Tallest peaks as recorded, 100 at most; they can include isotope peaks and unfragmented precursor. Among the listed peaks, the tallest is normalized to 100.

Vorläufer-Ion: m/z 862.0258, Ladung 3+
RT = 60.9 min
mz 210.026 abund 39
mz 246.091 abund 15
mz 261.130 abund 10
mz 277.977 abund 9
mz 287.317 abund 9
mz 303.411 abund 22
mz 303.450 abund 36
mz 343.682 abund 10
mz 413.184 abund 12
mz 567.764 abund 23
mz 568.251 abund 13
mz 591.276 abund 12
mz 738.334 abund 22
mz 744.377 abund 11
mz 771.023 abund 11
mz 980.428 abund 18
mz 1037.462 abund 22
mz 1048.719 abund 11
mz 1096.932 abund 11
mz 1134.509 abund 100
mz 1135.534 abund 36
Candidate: MGGMNMSPWESQNPGGGQFGNNMR
Match confidence: 90%
Formula: C105H158N34O35S4
Precursor error: +1.7 ppm
Share of listed intensity explained: 50%
From protein: Uncharacterized protein, isoform A (Dvir\GJ13096, B4LEZ0)
Residues: 58-81
Taxon: Drosophila virilis
Precursor neutral mass: 2583.056 Da
Residues the ladder does not order: M1-G3, M4-N13, G16-Q18, G20-R24
Peak annotations: 1134.509 (y11), 567.764 (y11++), 738.334 (y6), 1037.462 (y10), 980.428 (y9), 246.091 (b3), 591.276 (y5), 413.184 (PWE internal)

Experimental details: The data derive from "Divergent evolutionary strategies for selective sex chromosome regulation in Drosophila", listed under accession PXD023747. Source organism: Drosophila virilis. Experimental condition: treatment: FLAG pull-down of MSL2vir-FLAG; extract: anti-FLAG affinity purification, on-bead tryptic digest. Cleaved with trypsin. Measured on Q Exactive HF (HCD).